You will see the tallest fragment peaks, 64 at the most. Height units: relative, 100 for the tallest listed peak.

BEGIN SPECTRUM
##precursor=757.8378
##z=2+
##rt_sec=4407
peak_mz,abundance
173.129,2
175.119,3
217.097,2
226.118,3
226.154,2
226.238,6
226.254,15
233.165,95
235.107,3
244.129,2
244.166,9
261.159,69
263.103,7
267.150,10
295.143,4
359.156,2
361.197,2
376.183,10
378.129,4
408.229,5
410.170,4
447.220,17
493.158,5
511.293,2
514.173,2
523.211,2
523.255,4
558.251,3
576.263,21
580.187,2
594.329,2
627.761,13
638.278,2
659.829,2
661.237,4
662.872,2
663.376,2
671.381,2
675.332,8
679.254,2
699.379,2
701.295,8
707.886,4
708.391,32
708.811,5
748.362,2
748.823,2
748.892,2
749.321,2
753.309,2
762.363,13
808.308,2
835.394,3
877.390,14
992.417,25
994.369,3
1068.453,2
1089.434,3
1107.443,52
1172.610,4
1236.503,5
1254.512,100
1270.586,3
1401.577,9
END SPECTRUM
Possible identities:
1. LFFDDDSVEADNK (0.99)
Mods: none
Bonds covered: 11 of 12
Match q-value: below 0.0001
Observed mass: 1513.661 Da
Order taken from the database: N12-K13
Fragment annotation: {"b11": 1254.512, "a2": 233.165, "b2": 261.159, "y10": 1107.443, "y9": 992.417, "y5": 576.263, "y4": 447.220, "y8": 877.390, "y7": 762.363, "y11++": 627.761, "internal FF-CO": 267.150, "y3": 376.183, "y12": 1401.577, "y6": 675.332, "y12++": 701.295, "internal FD": 263.103, "internal FDDD": 493.158, "b11-H2O": 1236.503, "b3": 408.229, "internal FF": 295.143, "internal FFD": 410.170, "internal FDD": 378.129, "b4": 523.255, "y10-H2O": 1089.434, "internal FD-CO": 235.107, "y5-H2O": 558.251, "y2-NH3": 244.129, "b5": 638.278, "b9": 1068.453, "parent-NH3++": 749.321, "y3-NH3": 359.156, "b6": 753.309}

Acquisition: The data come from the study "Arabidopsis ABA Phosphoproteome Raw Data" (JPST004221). The material is from Arabidopsis thaliana. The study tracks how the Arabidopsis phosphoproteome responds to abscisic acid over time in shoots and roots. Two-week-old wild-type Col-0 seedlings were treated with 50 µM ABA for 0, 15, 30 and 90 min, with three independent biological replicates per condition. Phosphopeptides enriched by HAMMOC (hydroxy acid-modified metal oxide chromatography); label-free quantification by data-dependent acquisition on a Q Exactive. Experimental condition: strain: Col-0; genotype: wild type; material: root; treatment: abscisic acid (ABA); dose: 50 µM; time: 0 min; extract: phosphopeptide enrichment (HAMMOC). The protease here was trypsin. Fragmentation: HCD; instrument: Q Exactive.